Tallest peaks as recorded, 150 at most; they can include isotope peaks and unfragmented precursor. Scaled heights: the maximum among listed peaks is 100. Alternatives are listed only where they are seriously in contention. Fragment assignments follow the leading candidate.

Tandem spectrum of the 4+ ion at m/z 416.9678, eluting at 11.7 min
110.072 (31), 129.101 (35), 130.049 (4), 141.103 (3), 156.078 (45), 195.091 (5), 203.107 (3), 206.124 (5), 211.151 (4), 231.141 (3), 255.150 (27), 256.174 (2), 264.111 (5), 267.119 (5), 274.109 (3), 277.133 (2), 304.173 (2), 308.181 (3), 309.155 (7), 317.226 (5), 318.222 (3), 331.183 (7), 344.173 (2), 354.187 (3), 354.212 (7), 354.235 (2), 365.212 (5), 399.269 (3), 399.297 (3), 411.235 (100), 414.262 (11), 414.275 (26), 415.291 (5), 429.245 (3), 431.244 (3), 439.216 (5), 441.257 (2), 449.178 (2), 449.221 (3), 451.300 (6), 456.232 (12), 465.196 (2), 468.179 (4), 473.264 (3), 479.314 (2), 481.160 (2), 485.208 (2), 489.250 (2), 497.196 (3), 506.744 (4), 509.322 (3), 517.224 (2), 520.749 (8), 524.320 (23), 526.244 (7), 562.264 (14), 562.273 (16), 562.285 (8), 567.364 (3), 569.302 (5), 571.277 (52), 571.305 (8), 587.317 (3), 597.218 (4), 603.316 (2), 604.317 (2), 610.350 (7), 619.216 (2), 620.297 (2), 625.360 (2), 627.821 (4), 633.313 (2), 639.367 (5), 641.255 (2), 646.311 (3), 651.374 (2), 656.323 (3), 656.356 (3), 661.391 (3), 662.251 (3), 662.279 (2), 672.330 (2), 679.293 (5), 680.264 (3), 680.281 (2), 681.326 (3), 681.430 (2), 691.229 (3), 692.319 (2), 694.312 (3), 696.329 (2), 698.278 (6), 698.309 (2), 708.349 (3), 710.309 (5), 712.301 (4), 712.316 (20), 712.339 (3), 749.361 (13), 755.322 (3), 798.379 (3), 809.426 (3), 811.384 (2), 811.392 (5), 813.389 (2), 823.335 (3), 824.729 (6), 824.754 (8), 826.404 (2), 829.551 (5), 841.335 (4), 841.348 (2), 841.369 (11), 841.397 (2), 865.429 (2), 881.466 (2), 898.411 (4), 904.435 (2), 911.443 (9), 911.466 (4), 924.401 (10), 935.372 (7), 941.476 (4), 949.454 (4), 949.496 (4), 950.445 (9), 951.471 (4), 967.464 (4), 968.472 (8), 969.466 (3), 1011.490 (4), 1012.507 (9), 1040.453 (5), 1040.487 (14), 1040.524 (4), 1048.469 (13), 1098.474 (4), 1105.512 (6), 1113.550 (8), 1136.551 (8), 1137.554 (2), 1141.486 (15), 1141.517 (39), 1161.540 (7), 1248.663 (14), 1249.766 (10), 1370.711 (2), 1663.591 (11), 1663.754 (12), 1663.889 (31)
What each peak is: immonium H at 110.072, y1 at 156.078, GH internal at 195.091, y4++ at 206.124, y2 at 255.150, SAD internal at 274.109, y6-H2O++ at 304.173, b3 at 331.183, b7-H2O++ at 354.187, y3 at 354.212, y4 at 411.235, MLGH internal at 439.216, b9++ at 456.232, y14+++ at 489.250, b10++ at 520.749, y5 at 524.320, b11-H2O++ at 562.264, b11++ at 571.277, y6 at 625.360, b12++ at 627.821, b13++ at 656.323, b7-NH3 at 708.349, b9 at 911.443, a10 at 1012.507, b10 at 1040.487, a11 at 1113.550, b11 at 1141.517
Candidates:
1) AKMLGHSADETIGVVH: 0.98
PTMs: none
Elemental formula: C71H117N21O23S
Matched intensity: 40%
Bond coverage: 9 of 15
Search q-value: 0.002
Source protein: E3 ubiquitin-protein ligase RNF213 (RNF213, Q63HN8)
Organism: Homo sapiens
Order taken from the database: A1-K2, L4-D9

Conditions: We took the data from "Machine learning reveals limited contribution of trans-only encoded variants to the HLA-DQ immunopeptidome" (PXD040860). Source organism: Homo sapiens. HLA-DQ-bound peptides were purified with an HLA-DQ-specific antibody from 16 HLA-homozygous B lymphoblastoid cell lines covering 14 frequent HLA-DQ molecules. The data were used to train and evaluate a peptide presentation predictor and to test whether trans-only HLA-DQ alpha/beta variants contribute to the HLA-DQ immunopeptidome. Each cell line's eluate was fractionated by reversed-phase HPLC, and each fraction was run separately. Sample details: run type: fraction series; strain: IHW09063; material: HLA-homozygous B lymphoblastoid cells; medium: RPMI with 15% fetal bovine serum and sodium pyruvate; extract: HLA-DQ-bound peptides (SPVL3 antibody affinity eluate); fraction: RP-HPLC fraction 18. These peptides were analyzed without prior protease digestion. Data acquired on TripleTOF 5600.